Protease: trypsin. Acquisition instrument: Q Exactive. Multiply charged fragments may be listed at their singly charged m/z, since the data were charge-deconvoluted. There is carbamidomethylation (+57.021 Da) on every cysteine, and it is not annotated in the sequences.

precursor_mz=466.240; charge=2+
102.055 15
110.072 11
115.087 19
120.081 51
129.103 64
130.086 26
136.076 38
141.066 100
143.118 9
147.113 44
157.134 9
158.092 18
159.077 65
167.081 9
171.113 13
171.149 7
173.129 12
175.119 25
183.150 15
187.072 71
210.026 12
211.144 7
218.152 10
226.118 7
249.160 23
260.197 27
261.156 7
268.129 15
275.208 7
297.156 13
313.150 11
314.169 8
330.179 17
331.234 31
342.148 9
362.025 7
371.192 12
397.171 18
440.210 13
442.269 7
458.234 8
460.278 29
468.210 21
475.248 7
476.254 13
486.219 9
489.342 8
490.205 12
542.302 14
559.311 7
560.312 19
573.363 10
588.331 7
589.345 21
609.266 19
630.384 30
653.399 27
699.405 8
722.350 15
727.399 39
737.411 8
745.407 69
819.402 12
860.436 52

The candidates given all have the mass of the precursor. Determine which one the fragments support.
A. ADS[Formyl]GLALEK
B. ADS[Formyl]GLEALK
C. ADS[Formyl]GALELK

ADS[Formyl]GLEALK, option B. Matched ions (b and y): 7 for A, 9 for B and 7 for C.

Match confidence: probable, 90%
Peak assignments:
187.072: b2
745.407: y7
159.077: a2
129.103: y1-H2O
860.436: y8
147.113: y1
727.399: y7-H2O
331.234: y3
630.384: y6
460.278: y4
260.197: y2
130.086: y1-NH3
102.055: Imm-E
371.192: int. GLEA
573.363: y5
314.169: int. LEA
442.269: y4-H2O